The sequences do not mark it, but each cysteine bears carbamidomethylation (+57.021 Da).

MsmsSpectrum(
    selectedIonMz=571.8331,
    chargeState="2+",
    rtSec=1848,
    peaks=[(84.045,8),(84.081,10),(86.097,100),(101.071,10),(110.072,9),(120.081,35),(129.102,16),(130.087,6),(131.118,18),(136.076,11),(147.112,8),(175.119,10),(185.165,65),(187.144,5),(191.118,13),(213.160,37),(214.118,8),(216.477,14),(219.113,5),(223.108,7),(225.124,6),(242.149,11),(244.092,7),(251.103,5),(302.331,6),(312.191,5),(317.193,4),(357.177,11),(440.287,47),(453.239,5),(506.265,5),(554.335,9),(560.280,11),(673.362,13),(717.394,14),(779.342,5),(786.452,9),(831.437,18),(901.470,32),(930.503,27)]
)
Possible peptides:
* LVVNYNPPVK, 0.99
Chemical formula: C54H87N13O14
Calculated mass: 1141.6495 Da
Matched intensity: 58%
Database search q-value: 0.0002
Peak labels: 147.112 -> y1 | 440.287 -> y4 | 554.335 -> y5 | 717.394 -> y6 | 831.437 -> y7 | 930.503 -> y8 | 213.160 -> b2 | 129.102 -> y1-H2O | 130.087 -> y1-NH3 | 185.165 -> a2 | 214.118 -> internal VN | 84.081 -> Imm-K-NH3 | 86.097 -> Imm-L/I | 136.076 -> Imm-Y
Probable co-eluting peptide: LQDLLNEAAR, charge 2, m/z 571.81; its peaks: 175.119 -> y1 | 242.149 -> b2 | 317.193 -> y3 | 357.177 -> b3 | 560.280 -> y5 | 673.362 -> y6 | 786.452 -> y7 | 901.470 -> y8

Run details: The sample originates from Giardia duodenalis assemblage B. The sample: strain: WBC6; material: trophozoites; genotype: wild type (untransfected); medium: modified TYI-S-33. Cleaved with trypsin. Instrument used: Q Exactive HF. Fragmentation used: HCD.